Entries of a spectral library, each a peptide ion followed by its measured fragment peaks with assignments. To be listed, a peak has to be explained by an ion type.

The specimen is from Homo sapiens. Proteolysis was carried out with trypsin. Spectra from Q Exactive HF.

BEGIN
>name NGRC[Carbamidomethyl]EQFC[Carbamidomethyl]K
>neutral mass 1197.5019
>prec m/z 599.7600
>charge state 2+
#m/e,rel. int.,Annotation
120.081,50,immonium F
129.102,100,y1-H2O
130.086,41,y1-NH3
133.044,56,immonium C(cam)
147.113,56,y1
289.132,12,y2-H2O
307.143,76,y2
328.170,12,b3
373.156,12,b6++
454.210,12,y3
542.736,9,y8++
591.246,18,precursor-NH3++
617.245,35,b5
745.306,57,b6
864.381,66,a7
892.370,56,b7
1024.403,16,a8
1052.391,10,b8
END
Conf.: 0.99

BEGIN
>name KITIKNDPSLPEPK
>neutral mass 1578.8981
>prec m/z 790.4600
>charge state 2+
#m/e,rel. int.,Annotation
129.102,100,y1-H2O
147.113,13,y1
226.156,17,y2-H2O
244.165,82,y2
470.260,24,y4
726.406,13,y13++
767.427,25,y7
996.499,14,y9
END
Conf.: 0.99

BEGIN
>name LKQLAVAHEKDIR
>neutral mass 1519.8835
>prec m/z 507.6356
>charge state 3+
#m/e,rel. int.,Annotation
110.072,21,immonium H
175.119,23,y1
214.153,8,int(QL-CO)
242.150,8,int(QL)
242.186,9,b2
288.203,100,y2
313.185,8,int(QLA)
370.243,4,b3
399.217,3,y6++
434.732,8,y7++
469.939,3,y12+++
484.270,3,y8++
519.788,7,y9++
576.335,13,y10++
631.354,7,y11-H2O++
631.848,16,y11-NH3++
640.360,8,y11++
660.372,13,y5
797.424,11,y6
868.459,17,y7
967.541,4,y8
1038.562,12,y9
END
Conf.: 0.99

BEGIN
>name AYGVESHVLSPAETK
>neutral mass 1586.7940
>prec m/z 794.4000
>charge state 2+
#m/e,rel. int.,Annotation
129.103,72,y1-H2O
136.076,26,immonium Y
147.112,22,y1
207.113,37,a2
248.160,100,y2
292.129,73,b3
545.292,89,y5
632.323,40,y6
677.353,30,y13++
745.406,33,y7
843.398,24,b8
1068.568,33,y10
1197.600,22,y11
END
Conf.: 0.90